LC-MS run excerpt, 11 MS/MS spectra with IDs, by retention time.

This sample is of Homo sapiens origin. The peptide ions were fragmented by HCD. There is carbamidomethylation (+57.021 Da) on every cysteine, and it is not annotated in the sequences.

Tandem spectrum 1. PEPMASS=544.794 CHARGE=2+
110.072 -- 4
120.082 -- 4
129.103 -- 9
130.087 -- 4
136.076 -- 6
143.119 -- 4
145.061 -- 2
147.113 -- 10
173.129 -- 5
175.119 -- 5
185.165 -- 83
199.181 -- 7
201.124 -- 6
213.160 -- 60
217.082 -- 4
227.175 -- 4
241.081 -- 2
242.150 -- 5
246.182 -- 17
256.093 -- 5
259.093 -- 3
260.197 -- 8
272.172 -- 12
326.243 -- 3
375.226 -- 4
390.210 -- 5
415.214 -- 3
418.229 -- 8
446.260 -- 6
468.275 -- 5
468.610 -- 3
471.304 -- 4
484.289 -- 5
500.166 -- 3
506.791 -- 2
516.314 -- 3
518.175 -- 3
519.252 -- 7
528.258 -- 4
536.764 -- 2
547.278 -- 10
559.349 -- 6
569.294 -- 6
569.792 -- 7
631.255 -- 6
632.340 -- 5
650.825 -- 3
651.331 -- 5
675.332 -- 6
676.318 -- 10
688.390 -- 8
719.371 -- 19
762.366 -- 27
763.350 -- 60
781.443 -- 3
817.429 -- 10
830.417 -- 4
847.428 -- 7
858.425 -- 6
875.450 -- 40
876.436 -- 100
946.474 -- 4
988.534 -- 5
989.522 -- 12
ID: VLLSEQ(+0.98)GDVK
Confidence: 99%
Also possible: none in contention
Fragment assignments:
mz,ion
876.436,y8
185.165,a2
213.160,b2
763.350,y7
246.182,y2
989.522,y9
676.318,y6
547.278,y5
147.113,y1
129.103,y1-H2O
418.229,y4
199.181,internal LL-CO
201.124,internal LS
858.425,y8-H2O
173.129,internal LS-CO
217.082,internal SE
130.087,y1-NH3
227.175,internal LL
259.093,internal EQ(+0.98)
326.243,b3
241.081,internal EQ(+0.98)-H2O

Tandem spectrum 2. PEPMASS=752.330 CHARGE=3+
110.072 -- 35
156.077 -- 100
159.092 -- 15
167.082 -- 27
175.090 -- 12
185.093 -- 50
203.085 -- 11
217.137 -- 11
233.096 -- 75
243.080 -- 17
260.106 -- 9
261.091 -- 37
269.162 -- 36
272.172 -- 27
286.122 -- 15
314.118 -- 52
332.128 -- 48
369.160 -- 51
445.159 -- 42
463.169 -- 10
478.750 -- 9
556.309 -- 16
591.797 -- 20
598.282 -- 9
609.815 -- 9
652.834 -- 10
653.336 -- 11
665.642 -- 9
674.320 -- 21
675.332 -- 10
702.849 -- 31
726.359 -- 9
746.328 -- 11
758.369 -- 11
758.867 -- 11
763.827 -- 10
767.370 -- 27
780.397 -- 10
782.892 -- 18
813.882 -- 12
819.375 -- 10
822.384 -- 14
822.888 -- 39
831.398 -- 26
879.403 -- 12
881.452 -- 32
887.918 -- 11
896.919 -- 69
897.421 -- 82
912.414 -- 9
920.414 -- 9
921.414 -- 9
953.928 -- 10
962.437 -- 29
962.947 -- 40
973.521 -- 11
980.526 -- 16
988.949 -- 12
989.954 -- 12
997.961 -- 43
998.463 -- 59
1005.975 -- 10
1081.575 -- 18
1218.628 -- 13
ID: EMAMMQEGEHTVTSHSSIIH
Confidence: 90%
Also possible: none in contention
Fragment assignments:
mz,ion
156.077,y1
897.421,y16²⁺ iso1
233.096,a2
896.919,y16²⁺
998.463,y18²⁺ iso1
314.118,b3-H2O
332.128,b3
997.961,y18²⁺
445.159,b4-H2O
962.947,y17²⁺ iso1
822.888,y15-NH3²⁺
261.091,b2
269.162,y2
110.072,Imm-H
881.452,y8
702.849,y13²⁺
962.437,y17²⁺
767.370,y14²⁺
831.398,y15²⁺
1081.575,y10
243.080,b2-H2O
556.309,y5
980.526,y9
822.384,y15-H2O²⁺
1218.628,y11
175.090,internal MA-CO
988.949,y18-H2O²⁺
887.918,y16-H2O²⁺
758.867,y14-H2O²⁺ iso1
203.085,internal MA
758.369,y14-H2O²⁺
746.328,p-H2O³⁺
463.169,b4
780.397,y7
953.928,y17-NH3²⁺
260.106,internal MQ
609.815,y11²⁺
665.642,y18³⁺

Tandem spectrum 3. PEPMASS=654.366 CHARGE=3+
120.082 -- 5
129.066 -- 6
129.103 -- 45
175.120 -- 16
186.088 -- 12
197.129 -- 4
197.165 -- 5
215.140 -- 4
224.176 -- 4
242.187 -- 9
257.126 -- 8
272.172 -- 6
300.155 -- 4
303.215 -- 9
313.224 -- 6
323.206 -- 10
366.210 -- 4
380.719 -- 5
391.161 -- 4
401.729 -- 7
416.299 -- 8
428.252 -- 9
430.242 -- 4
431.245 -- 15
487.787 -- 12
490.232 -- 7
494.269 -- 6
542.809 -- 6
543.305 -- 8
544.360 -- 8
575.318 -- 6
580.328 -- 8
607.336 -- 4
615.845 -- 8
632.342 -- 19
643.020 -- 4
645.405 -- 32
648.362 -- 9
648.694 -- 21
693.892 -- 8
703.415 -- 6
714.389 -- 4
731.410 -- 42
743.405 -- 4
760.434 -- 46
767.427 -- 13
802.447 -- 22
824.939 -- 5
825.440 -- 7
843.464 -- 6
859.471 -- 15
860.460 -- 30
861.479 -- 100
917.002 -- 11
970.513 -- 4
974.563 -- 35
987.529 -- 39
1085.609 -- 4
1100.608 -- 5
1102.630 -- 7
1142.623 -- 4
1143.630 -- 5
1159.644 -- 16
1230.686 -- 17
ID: KLADFGVAGQLTDTQIKR
Confidence: 99%
Also possible: none in contention
Fragment assignments:
mz,ion
861.479,y7
760.434,y6
731.410,b7
987.529,b10
974.563,y8
645.405,y5
860.460,y16²⁺
802.447,b8
648.694,p-NH3³⁺
632.342,b6
1230.686,y11
175.120,y1
1159.644,y10
859.471,b9
431.245,y7²⁺
767.427,y14²⁺
487.787,y8²⁺
186.088,internal GQ
917.002,y17²⁺
323.206,y5²⁺
648.362,p-H2O³⁺
242.187,b2
303.215,y2
428.252,b4
543.305,y9-NH3²⁺
257.126,internal AGQ
615.845,y11²⁺
580.328,y10²⁺
416.299,y3
544.360,y4
693.892,y13²⁺
825.440,y15²⁺ iso1
401.729,b8²⁺
1102.630,y9
129.066,internal AG
575.318,b5
843.464,y7-H2O
542.809,y9-H2O²⁺
494.269,b10²⁺
703.415,a7
313.224,b3
120.082,Imm-F
1100.608,b11
824.939,y15²⁺
1143.630,y10-NH3 iso1
380.719,y6²⁺
1142.623,y10-NH3
224.176,b2-H2O
607.336,y11-NH3²⁺
391.161,internal ADFG
743.405,y6-NH3
215.140,internal LT
430.242,b9²⁺
197.129,internal LT-H2O
970.513,b10-NH3
1085.609,y9-NH3
366.210,b7²⁺
714.389,b7-NH3
300.155,internal LAD

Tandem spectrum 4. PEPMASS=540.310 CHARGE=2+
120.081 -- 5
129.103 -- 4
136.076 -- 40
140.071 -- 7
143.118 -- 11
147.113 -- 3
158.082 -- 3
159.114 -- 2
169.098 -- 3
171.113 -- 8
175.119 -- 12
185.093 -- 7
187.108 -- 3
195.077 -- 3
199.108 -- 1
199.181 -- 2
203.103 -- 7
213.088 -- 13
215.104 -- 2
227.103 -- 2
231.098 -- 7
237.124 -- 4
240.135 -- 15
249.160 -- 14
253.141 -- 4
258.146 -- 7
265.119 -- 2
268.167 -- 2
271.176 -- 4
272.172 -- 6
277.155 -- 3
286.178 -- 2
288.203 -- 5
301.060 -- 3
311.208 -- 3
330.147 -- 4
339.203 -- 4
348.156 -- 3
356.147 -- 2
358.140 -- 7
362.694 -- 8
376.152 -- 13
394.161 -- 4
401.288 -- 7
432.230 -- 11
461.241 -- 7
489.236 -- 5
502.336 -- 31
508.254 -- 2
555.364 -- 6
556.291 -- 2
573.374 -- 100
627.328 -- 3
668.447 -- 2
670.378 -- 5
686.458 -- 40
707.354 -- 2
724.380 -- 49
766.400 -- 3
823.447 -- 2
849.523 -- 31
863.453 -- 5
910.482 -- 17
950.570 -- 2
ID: ETYIATILR
Confidence: 99%
Also possible: none in contention
Fragment assignments:
mz,ion
573.374,y5
686.458,y6
136.076,Imm-Y
502.336,y4
849.523,y7
249.160,internal YI-CO
376.152,b3-H2O
213.088,b2-H2O
175.119,y1
401.288,y3
203.103,a2
231.098,b2
555.364,y5-H2O
288.203,y2
489.236,b4-H2O
271.176,y2-NH3
394.161,b3
237.124,internal TY-CO
277.155,internal YI
268.167,internal IAT-H2O
265.119,internal TY
286.178,internal IAT
668.447,y6-H2O
950.570,y8

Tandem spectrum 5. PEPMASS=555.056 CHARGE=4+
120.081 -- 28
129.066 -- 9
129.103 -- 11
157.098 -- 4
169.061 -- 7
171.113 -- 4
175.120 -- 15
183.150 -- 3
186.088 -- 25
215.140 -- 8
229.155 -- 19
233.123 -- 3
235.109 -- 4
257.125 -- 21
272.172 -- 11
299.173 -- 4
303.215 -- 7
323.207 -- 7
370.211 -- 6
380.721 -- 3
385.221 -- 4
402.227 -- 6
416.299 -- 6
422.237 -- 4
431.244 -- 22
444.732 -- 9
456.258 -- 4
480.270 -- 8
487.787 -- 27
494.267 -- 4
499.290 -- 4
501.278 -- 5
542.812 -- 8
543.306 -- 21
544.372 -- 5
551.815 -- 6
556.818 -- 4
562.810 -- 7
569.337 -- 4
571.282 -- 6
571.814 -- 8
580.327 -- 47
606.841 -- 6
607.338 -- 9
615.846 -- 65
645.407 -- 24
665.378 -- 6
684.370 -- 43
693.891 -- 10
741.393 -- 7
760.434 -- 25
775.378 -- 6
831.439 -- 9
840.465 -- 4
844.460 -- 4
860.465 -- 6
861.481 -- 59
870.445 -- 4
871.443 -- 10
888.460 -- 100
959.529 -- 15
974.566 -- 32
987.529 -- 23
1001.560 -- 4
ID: (+42.01)-DVKLADFGVAGQLTDTQIKR
Confidence: 99%
Also possible: none in contention
Fragment assignments:
mz,ion
615.846,y11²⁺
861.481,y7
580.327,y10²⁺
974.566,y8
120.081,Imm-F
487.787,y8²⁺
760.434,y6
186.088,internal GQ
645.407,y5
431.244,y7²⁺
257.125,internal AGQ
543.306,y9-NH3²⁺
175.120,y1
129.103,internal GV-CO
693.891,y13²⁺
607.338,y11-NH3²⁺
129.066,internal AG
444.732,b8²⁺
571.814,y10-NH3²⁺
542.812,y9-H2O²⁺
215.140,internal LT
323.207,y5²⁺
303.215,y2
416.299,y3
551.815,y9²⁺
860.465,y16²⁺
665.378,y12²⁺
606.841,y11-H2O²⁺
370.211,internal AGQL
494.267,b9²⁺
569.337,b5
870.445,b8-H2O
299.173,internal GQL
422.237,y7-H2O²⁺
844.460,y7-NH3
171.113,internal VA
157.098,internal GV
380.721,y6²⁺

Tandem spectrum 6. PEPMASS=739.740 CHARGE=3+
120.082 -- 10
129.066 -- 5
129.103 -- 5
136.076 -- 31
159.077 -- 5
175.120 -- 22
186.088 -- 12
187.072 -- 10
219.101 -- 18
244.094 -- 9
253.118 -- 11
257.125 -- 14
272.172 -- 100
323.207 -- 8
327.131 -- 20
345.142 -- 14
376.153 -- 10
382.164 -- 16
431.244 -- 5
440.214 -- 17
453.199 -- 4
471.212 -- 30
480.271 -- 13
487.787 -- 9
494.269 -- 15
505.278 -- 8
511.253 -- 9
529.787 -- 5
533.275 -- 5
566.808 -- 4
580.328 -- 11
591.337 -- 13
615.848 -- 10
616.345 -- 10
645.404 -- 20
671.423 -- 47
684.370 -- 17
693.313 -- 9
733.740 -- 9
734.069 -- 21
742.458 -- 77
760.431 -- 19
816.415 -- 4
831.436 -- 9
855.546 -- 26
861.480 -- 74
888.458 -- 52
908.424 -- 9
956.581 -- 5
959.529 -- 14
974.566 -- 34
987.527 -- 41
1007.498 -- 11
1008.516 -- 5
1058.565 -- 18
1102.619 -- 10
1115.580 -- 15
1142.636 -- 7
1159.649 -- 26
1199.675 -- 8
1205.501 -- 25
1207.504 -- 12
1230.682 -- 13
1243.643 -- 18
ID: (+42.01)-DVKLADFGVAGQLTDTQIKR
Confidence: 90%
Also possible: none in contention
Fragment assignments:
mz,ion
861.480,y7
888.458,b8
987.527,b9
974.566,y8
1159.649,y10
175.120,y1
734.069,p-NH3³⁺
645.404,y5
327.131,internal DTQ-H2O
760.431,y6
1058.565,b10
1243.643,b12
684.370,b6
1115.580,b11
494.269,b9²⁺
345.142,internal DTQ
959.529,a9
257.125,internal AGQ
1230.682,y11
186.088,internal GQ
580.328,y10²⁺
616.345,y11²⁺ iso1
120.082,Imm-F
1102.619,y9
187.072,internal AD
615.848,y11²⁺
733.740,p-H2O³⁺
487.787,y8²⁺
831.436,b7
323.207,y5²⁺
1142.636,y10-NH3
431.244,y7²⁺
159.077,internal AD-CO
529.787,b10²⁺
129.066,internal AG
816.415,y15-NH3²⁺

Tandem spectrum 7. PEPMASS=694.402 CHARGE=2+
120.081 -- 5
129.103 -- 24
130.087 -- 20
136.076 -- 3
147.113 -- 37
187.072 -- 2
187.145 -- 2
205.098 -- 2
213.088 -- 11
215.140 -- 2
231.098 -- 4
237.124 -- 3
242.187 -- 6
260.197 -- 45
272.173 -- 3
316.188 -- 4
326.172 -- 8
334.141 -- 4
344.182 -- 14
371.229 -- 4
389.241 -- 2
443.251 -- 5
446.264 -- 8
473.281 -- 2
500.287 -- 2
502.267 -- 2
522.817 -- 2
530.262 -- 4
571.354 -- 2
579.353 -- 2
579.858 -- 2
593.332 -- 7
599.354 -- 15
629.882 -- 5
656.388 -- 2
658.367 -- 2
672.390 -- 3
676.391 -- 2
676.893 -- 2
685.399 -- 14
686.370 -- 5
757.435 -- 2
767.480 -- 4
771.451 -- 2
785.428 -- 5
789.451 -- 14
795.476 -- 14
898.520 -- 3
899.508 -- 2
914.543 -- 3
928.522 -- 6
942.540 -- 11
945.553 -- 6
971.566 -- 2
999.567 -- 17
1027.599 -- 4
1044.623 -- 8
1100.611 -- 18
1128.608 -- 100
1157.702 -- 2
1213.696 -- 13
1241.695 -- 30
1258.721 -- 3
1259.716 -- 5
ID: (+42.01)-STLVRPVFGELK
Confidence: 99%
Also possible: none in contention
Fragment assignments:
mz,ion
1128.608,b10
260.197,y2
147.113,y1
1241.695,b11
129.103,y1-H2O
130.087,y1-NH3
1100.611,a10
999.567,b9
599.354,b5
795.476,b7
789.451,y7
344.182,b3
685.399,p-H2O²⁺
1213.696,a11
942.540,b8
213.088,b2-H2O
1044.623,y9
446.264,y4
326.172,b3-H2O
593.332,y5
945.553,y8
242.187,y2-H2O
928.522,y8-NH3
120.081,Imm-F
443.251,b4
629.882,y11²⁺
767.480,a7
316.188,a3
371.229,y3-H2O
231.098,b2
530.262,internal PVFGE
334.141,internal FGE
1027.599,y9-NH3
914.543,a8
187.072,internal GE
571.354,a5
389.241,y3
579.858,y10²⁺ iso1
473.281,y8²⁺
1157.702,y10
500.287,b9²⁺
522.817,y9²⁺
579.353,y10²⁺
971.566,a9
205.098,internal FG
215.140,internal TL
187.145,internal TL-CO

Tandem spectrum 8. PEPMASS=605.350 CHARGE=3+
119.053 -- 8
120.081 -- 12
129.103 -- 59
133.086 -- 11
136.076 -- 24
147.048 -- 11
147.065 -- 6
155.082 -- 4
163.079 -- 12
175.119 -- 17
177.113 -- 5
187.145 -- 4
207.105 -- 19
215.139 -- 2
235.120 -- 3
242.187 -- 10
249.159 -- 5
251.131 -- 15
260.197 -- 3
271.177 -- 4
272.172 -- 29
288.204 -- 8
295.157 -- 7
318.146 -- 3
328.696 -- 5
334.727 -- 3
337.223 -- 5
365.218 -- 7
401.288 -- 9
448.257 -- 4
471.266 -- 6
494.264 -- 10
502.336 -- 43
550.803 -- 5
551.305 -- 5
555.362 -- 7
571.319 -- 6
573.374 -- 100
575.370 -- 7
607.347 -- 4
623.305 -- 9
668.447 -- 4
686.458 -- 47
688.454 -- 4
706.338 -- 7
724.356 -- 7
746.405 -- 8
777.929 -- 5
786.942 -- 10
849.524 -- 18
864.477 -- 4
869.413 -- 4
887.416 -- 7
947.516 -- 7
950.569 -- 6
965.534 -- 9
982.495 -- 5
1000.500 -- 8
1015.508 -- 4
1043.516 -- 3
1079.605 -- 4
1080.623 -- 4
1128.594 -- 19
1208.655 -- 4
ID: LKPGPLEETYIATILR
Confidence: 90%
Also possible: none in contention
Fragment assignments:
mz,ion
573.374,y5
686.458,y6
502.336,y4
136.076,Imm-Y
1128.594,b10
849.524,y7
175.119,y1
242.187,b2
494.264,internal PGPLE
786.942,y14²⁺
401.288,y3
623.305,internal PGPLEE
965.534,b9
288.204,y2
947.516,b9-H2O
555.362,y5-H2O
365.218,internal PGPL
950.569,y8
777.929,y14-H2O²⁺
1079.605,y9
1208.655,y10
864.477,b8
668.447,y6-H2O
155.082,internal PG
187.145,internal TI-CO
271.177,y2-NH3
334.727,y6-H2O²⁺
215.139,internal TI

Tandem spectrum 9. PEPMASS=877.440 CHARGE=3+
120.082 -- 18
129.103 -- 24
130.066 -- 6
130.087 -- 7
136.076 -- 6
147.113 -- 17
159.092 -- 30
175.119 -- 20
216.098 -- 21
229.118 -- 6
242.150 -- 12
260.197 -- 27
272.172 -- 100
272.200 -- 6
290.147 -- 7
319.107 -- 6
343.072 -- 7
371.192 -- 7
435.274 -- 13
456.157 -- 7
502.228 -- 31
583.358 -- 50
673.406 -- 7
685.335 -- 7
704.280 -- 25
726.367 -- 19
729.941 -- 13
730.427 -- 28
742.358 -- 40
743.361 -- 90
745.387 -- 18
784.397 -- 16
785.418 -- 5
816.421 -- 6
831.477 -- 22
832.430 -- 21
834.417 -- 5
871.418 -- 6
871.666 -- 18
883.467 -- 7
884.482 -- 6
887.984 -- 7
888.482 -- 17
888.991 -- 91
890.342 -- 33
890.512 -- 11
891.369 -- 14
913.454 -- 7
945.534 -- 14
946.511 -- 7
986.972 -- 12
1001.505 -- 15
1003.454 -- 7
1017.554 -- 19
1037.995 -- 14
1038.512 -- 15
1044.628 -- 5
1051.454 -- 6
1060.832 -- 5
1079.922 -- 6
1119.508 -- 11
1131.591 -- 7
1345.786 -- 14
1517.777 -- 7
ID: SHEFALVVVNDDTAWLSGLTSDPR via the M+1 peak
Confidence: 85%
Also possible: none in contention
Fragment assignments:
mz,ion
272.172,y2
159.092,Imm-W
832.430,y8
175.119,y1
120.082,Imm-F
745.387,y7
784.397,b7
685.335,b6
883.467,b8
1131.591,y10
871.418,p-NH3³⁺

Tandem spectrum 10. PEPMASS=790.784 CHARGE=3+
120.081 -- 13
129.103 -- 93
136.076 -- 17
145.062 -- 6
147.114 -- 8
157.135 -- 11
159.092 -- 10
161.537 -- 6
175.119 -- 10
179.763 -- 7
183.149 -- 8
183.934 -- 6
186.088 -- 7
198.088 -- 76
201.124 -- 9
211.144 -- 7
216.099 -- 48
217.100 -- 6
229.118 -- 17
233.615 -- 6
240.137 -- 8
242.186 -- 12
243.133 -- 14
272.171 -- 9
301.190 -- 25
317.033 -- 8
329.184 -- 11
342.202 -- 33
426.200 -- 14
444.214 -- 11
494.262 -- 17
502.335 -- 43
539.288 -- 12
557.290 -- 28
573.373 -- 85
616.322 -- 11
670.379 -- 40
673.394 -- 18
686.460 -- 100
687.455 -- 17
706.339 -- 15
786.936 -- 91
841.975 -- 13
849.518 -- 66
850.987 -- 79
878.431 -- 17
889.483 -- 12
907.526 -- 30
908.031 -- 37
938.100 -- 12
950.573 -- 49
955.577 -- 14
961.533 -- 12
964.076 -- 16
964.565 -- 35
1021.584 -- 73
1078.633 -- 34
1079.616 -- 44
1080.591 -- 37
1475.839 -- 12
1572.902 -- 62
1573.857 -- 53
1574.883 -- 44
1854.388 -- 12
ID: GSALDLLKPGPLEETYIATILR
Confidence: 99%
Also possible: none in contention
Fragment assignments:
mz,ion
686.460,y6
786.936,y14²⁺
573.373,y5
850.987,y15²⁺
198.088,b3-H2O
1021.584,y18²⁺
849.518,y7
1572.902,y14
950.573,y8
216.099,b3
1079.616,y9
502.335,y4
670.379,b7
908.031,y16²⁺ iso1
342.202,internal LDL
907.526,y16²⁺
557.290,b6
301.190,a4
229.118,internal LD
494.262,internal PGPLE
136.076,Imm-Y
964.076,y17²⁺
243.133,internal LE
955.577,y17-NH3²⁺
426.200,b5-H2O
841.975,y15-H2O²⁺
1475.839,y13
539.288,b6-H2O
242.186,internal LK
329.184,b4
444.214,b5
175.119,y1
201.124,internal LD-CO
183.149,internal PL-CO
211.144,internal PL
145.062,b2

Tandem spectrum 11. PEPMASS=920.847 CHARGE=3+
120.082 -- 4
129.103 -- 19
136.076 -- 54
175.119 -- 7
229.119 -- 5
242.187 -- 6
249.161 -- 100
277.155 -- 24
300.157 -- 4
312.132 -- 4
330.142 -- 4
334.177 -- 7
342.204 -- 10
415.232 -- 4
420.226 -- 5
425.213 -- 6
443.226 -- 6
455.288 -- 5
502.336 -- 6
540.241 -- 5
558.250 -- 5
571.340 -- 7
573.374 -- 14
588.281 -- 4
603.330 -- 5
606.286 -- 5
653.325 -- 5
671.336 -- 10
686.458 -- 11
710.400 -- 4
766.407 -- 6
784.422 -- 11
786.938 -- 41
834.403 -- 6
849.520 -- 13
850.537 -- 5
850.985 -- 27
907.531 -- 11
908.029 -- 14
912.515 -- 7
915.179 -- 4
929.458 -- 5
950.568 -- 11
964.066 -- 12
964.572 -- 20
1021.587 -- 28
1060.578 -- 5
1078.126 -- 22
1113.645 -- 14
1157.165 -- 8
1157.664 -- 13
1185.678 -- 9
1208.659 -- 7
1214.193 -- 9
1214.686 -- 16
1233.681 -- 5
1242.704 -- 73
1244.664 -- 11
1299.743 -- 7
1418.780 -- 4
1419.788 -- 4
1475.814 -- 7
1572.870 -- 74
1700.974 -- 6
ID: YLGGGSALDLLKPGPLEETYIATILR
Confidence: 99%
Also possible: none in contention
Fragment assignments:
mz,ion
249.161,a2
1572.870,y14
1242.704,y24²⁺
136.076,Imm-Y
786.938,y14²⁺
1021.587,y18²⁺
850.985,y15²⁺
277.155,b2
1078.126,y19²⁺
964.572,y17²⁺ iso1
1214.686,y23²⁺ iso1
573.374,y5
1113.645,y20²⁺
908.029,y16²⁺ iso1
1157.664,y21²⁺ iso1
849.520,y7
964.066,y17²⁺
950.568,y8
686.458,y6
907.531,y16²⁺
342.204,internal LDL
1185.678,y22²⁺
1214.193,y23²⁺
1157.165,y21²⁺
1208.659,y10
1475.814,y13
334.177,b3
175.119,y1
242.187,internal LK
502.336,y4
1700.974,y15
834.403,b9
229.119,internal LD
1060.578,b11
606.286,b7
455.288,internal LDLL
1233.681,y24-H2O²⁺
300.157,internal ALD
1419.788,y12 iso1
1418.780,y12
915.179,p-NH3³⁺
588.281,b7-H2O